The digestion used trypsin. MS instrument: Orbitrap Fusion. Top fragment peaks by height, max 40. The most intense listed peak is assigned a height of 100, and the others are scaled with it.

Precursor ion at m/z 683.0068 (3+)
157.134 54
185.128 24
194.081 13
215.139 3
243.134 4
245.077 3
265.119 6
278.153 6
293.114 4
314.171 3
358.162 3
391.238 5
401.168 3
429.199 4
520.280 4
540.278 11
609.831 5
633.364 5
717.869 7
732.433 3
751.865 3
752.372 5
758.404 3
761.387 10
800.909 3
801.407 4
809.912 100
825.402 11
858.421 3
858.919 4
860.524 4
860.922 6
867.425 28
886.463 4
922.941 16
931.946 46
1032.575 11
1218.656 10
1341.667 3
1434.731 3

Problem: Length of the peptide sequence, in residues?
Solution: 18 residues long.

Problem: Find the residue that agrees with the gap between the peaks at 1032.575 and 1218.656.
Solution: Taking the difference yields 186.081, in agreement with tryptophan (W), residue mass 186.079.

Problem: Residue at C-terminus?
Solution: That is lysine (K).

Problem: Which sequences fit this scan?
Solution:
1) ALEDPSSEWGDKVLELMK [0.99]

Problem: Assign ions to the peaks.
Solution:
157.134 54 a(2)
185.128 24 b(2)
194.081 13 unassigned
215.139 3 int LE-CO
243.134 4 int LE
245.077 3 int ED
265.119 6 unassigned
278.153 6 y(2)
293.114 4 unassigned
314.171 3 b(3)
358.162 3 int LED
391.238 5 y(3)
401.168 3 int PSSE
429.199 4 b(4)
520.280 4 y(4)
540.278 11 unassigned
609.831 5 y(10)^2
633.364 5 y(5)
717.869 7 y(12)^2
732.433 3 y(6)
751.865 3 unassigned
752.372 5 y(13)-H2O^2
758.404 3 unassigned
761.387 10 y(13)^2
800.909 3 y(14)-H2O^2
801.407 4 y(14)-H2O^2 isotope
809.912 100 y(14)^2
825.402 11 unassigned
858.421 3 y(15)-H2O^2
858.919 4 y(15)-NH3^2
860.524 4 y(7)
860.922 6 unassigned
867.425 28 y(15)^2
886.463 4 unassigned
922.941 16 y(16)-H2O^2
931.946 46 y(16)^2
1032.575 11 y(9)
1218.656 10 y(10)
1341.667 3 unassigned
1434.731 3 y(12)

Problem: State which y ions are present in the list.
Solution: y2, y3, y4, y5, y6, y7, y9, y10, y12, y13, y14, y15 and y16.

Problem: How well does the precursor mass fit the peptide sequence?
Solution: From the calculated m/z, 683.0066, an error of +0.3 ppm follows.

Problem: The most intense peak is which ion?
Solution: m/z 809.912 is due to y(14)^2, that is, the last 14 residues (PSSEWGDKVLELMK), charge 2+.